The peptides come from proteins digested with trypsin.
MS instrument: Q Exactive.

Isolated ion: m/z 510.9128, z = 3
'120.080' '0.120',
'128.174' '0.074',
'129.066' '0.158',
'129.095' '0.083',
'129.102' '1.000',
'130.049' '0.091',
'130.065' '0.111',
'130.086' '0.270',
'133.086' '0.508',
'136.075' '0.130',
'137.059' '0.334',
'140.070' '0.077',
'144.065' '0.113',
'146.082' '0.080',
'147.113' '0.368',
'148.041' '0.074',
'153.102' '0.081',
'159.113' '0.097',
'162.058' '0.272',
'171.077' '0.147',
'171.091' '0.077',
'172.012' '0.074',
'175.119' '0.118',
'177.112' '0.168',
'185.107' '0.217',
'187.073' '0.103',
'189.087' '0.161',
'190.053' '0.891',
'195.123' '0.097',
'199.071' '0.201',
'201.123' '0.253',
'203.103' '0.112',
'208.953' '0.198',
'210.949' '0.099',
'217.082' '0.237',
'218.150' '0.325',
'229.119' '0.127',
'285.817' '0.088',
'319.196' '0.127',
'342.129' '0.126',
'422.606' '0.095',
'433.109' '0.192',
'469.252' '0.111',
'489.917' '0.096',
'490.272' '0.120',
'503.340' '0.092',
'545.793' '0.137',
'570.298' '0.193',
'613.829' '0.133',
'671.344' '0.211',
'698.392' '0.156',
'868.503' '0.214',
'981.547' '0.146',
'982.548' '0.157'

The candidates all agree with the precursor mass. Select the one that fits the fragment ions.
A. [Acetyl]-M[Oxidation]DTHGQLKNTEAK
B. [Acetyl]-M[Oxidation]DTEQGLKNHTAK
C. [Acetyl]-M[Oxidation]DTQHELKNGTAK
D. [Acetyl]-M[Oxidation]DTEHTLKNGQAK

Selected: B, [Acetyl]-M[Oxidation]DTEQGLKNHTAK.

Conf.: almost certain, 99%
Peaks accounted for: 129.102 is y1-H2O | 130.086 is y1-NH3 | 147.113 is y1 | 162.058 is a1 | 190.053 is b1 | 201.123 is y2-NH3 | 218.150 is y2 | 319.196 is y3 | 342.129 is b3-CH4SO | 490.272 is y9-NH3^2 | 570.298 is y5 | 613.829 is y11^2 | 671.344 is y12^2 | 698.392 is y6 | 868.503 is y8